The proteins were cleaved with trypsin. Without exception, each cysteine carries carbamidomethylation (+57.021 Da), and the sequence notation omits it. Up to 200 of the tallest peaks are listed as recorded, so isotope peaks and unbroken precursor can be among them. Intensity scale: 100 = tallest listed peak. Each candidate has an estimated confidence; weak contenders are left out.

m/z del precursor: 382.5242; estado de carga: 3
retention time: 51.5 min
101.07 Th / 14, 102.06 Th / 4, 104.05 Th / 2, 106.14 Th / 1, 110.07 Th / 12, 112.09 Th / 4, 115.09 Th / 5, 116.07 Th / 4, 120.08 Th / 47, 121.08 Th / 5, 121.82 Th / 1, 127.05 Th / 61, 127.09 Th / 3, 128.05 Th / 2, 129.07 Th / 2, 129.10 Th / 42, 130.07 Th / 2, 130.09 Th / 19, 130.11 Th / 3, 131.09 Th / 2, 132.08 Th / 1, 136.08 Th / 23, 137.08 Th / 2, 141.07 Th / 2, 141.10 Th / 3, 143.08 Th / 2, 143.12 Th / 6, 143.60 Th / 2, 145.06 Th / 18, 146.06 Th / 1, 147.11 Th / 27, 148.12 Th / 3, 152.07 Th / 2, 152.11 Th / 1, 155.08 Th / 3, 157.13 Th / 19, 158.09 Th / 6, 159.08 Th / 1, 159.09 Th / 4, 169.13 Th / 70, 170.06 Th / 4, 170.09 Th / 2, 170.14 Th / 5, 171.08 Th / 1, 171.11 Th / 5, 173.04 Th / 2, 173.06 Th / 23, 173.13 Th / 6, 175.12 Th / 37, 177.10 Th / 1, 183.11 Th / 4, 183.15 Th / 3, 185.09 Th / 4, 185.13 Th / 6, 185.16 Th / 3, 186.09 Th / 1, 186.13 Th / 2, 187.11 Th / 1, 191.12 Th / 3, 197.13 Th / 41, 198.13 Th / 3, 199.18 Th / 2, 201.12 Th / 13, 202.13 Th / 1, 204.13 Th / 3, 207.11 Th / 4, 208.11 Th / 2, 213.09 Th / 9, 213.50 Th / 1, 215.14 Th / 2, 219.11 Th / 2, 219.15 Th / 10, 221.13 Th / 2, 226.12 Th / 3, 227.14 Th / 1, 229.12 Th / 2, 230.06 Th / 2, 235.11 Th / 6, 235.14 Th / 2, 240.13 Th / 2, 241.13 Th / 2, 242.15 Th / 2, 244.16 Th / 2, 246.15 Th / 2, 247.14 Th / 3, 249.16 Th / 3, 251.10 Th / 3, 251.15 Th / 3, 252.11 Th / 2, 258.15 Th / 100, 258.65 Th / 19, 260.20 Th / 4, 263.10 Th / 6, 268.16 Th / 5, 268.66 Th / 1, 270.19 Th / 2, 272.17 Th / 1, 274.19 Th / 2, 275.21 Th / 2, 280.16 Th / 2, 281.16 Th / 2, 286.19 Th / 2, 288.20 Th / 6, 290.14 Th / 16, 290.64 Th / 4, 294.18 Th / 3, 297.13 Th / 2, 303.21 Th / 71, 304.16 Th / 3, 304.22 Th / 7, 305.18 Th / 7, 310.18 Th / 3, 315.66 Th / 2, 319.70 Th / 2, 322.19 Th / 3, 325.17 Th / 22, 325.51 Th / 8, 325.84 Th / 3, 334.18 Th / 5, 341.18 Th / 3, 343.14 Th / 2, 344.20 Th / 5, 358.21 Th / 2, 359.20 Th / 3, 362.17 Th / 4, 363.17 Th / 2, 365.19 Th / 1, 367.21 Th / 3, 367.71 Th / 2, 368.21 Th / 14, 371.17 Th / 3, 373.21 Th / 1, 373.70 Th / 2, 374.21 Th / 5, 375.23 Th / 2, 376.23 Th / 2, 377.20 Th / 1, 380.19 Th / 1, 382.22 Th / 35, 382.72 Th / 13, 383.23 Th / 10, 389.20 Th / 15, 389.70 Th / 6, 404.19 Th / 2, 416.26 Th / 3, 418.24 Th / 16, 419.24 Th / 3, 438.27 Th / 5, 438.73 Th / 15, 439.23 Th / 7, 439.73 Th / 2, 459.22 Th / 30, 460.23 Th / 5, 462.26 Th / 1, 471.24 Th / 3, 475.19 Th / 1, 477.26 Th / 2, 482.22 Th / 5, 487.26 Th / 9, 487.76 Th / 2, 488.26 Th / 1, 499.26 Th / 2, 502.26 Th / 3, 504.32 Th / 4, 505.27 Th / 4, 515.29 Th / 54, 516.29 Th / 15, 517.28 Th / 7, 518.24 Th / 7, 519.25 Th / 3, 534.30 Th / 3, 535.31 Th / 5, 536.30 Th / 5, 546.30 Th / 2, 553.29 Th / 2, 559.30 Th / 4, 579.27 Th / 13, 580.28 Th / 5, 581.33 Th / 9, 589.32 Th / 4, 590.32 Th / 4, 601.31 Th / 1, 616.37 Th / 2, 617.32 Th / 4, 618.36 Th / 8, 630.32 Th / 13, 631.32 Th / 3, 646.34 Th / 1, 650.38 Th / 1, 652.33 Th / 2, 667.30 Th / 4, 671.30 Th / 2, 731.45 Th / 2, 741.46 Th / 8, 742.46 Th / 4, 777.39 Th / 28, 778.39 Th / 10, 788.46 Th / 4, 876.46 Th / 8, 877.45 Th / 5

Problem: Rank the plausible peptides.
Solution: GDPVFDPDKR [confident, 99%]

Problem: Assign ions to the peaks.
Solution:
- R-17 immonium, 112.09
- F immonium, 120.08
- F immonium isotope, 121.08
- y2-17^2, 143.60
- a2, 145.06
- a2 isotope, 146.06
- y2^2, 152.11
- y1-17, 158.09
- b2, 173.06
- y1, 175.12
- y4^2, 258.15
- y4^2 isotope, 258.65
- y2-17, 286.19
- y2, 303.21
- y2 isotope, 304.22
- y5^2, 315.66
- y8^3, 325.17
- y8^3 isotope, 325.51
- y8^3 2nd isotope, 325.84
- int(PDK), 341.18
- int(PVF), 344.20
- int(VFD), 362.17
- int(VFD) isotope, 363.17
- y6^2, 389.20
- y6^2 isotope, 389.70
- y3, 418.24
- y3 isotope, 419.24
- y7^2, 438.73
- y7^2 isotope, 439.23
- y7^2 2nd isotope, 439.73
- int(DPVF), 459.22
- int(DPVF) isotope, 460.23
- y8^2, 487.26
- y8^2 isotope, 487.76
- y8^2 2nd isotope, 488.26
- y4, 515.29
- y4 isotope, 516.29
- y5, 630.32
- y5 isotope, 631.32
- y6, 777.39
- y6 isotope, 778.39
- y7, 876.46